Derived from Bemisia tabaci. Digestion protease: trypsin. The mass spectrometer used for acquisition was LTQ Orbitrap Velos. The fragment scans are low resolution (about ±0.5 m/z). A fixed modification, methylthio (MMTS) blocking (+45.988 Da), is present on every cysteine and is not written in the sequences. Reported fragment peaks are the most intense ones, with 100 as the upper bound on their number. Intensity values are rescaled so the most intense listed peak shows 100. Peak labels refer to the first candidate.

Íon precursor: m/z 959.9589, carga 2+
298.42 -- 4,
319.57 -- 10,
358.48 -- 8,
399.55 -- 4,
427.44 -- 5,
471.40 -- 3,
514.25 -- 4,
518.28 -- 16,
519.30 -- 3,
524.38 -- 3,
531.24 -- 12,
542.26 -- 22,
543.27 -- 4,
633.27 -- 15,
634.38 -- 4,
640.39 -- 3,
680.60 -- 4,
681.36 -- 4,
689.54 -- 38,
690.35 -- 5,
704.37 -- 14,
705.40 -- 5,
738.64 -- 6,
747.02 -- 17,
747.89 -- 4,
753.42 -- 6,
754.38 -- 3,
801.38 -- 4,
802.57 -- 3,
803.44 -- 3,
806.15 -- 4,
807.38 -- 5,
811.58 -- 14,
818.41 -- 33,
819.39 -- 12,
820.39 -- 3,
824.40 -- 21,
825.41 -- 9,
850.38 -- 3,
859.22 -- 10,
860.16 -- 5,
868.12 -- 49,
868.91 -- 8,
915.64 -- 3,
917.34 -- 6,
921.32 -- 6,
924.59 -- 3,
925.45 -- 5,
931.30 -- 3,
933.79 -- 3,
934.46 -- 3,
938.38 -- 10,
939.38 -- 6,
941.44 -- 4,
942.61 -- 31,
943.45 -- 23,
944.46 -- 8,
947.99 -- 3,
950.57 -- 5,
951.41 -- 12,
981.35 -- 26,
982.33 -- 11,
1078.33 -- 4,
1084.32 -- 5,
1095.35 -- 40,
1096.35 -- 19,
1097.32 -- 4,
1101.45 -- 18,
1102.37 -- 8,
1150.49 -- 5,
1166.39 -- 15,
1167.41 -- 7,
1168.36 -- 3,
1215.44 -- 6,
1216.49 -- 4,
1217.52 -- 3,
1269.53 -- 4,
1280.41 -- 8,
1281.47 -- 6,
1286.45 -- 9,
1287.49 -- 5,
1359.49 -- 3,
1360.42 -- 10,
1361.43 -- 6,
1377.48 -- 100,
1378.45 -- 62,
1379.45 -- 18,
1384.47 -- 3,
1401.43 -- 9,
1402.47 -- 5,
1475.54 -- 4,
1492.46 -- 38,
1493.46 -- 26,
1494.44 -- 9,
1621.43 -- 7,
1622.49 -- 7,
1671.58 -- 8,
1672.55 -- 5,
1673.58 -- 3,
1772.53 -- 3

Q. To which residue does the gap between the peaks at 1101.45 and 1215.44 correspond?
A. The separation is 113.99, consistent with asparagine (N) at residue mass 114.04.

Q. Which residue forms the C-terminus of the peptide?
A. Lysine, K.

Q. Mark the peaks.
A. y5 (518.28), y6 +D (633.27), y7 +A (704.37), y8 +N (818.41), y9 +Y (981.35), y10 +N (1095.35), y11 +A (1166.39), y12 +N (1280.41), y13 +P (1377.48), y13++ (689.54), y14 +D (1492.46), y14++ (747.02), y15++ +E (811.58), y16++ +L (868.12), y17++ +L (924.59), b5 (542.26), b7 +PN (753.42), b8 +A (824.40), b9 +N (938.38), b10 +Y (1101.45), b11 +N (1215.44), b12 +A (1286.45), b13 +D (1401.43), b16 +GNV (1671.58), y8-NH3 (801.38), y10-NH3 (1078.33), y13-H2O (1359.49), y13-NH3 (1360.42), y14-NH3 (1475.54), b5-H2O (524.38), b8-NH3 (807.38), b9-NH3 (921.32), b10-NH3 (1084.32), b12-NH3 (1269.53), b13-NH3 (1384.47), a5 (514.25), y5 isotope (519.30), b5 isotope (543.27), y6 isotope (634.38), y7 isotope (705.40), b7 isotope (754.38), y8 isotope (819.39), b8 isotope (825.41), b9 isotope (939.38), y9 isotope (982.33), y10 isotope (1096.35), b10 isotope (1102.37), y11 isotope (1167.41), b11 isotope (1216.49), y12 isotope (1281.47), b12 isotope (1287.49), y13-NH3 isotope (1361.43), y13 isotope (1378.45), b13 isotope (1402.47), y14 isotope (1493.46), b16 isotope (1672.55)

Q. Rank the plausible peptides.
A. ALLEDPNANYNADGNVTK
Estimated confidence: 0.99

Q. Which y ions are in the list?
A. y5, y6, y7, y8, y9, y10, y11, y12, y13, y14, y15, y16 and y17.

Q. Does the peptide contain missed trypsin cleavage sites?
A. None were missed.